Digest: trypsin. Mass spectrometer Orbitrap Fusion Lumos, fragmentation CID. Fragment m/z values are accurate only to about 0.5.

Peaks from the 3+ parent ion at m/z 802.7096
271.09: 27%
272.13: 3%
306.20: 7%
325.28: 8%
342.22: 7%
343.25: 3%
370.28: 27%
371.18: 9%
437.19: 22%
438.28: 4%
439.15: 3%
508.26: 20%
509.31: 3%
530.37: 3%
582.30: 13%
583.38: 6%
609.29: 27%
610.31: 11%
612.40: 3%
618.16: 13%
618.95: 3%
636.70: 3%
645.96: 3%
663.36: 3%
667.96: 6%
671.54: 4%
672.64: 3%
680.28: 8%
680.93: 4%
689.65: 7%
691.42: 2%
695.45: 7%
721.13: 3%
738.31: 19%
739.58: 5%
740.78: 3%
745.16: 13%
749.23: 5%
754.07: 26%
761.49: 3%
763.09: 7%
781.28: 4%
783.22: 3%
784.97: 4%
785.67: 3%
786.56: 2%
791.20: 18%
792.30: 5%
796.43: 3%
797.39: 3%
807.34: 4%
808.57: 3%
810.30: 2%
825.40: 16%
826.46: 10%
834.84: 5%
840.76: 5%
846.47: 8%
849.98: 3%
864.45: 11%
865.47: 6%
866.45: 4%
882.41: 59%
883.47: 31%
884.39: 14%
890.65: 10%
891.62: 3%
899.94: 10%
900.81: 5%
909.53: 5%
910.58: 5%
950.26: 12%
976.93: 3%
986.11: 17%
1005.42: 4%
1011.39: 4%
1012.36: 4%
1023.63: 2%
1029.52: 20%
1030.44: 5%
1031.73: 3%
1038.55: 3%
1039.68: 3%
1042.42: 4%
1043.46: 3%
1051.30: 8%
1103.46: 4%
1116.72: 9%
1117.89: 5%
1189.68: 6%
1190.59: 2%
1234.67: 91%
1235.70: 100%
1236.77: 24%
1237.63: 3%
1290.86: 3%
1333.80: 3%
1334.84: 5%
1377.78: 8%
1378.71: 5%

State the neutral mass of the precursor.
(m/z − 1.00728) × 3 = 2405.107 Da.

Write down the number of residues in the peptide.
21 residues.

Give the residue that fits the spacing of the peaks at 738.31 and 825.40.
For a gap of 87.09, the match is serine (S), with residue mass 87.03.

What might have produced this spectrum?
TTEYLTHPVFTSFGSETAMMR [0.99]

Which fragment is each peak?
306.20 y2, 437.19 y3, 438.28 y3 13C, 508.26 y4, 509.31 y4 13C, 609.29 y5, 610.31 y5 13C, 645.96 b11^2, 680.28 b12-H2O^2, 738.31 y6, 754.07 b13-H2O^2, 807.34 y7-H2O, 825.40 y7, 826.46 y7 13C, 846.47 b7, 864.45 y8-H2O, 882.41 y8, 883.47 y8 13C, 890.65 b16-H2O^2, 950.26 b17^2, 1029.52 y9, 1030.44 y9 13C, 1051.30 b19^2, 1116.72 b20^2, 1189.68 b10, 1190.59 b10 13C, 1377.78 b12, 1378.71 b12 13C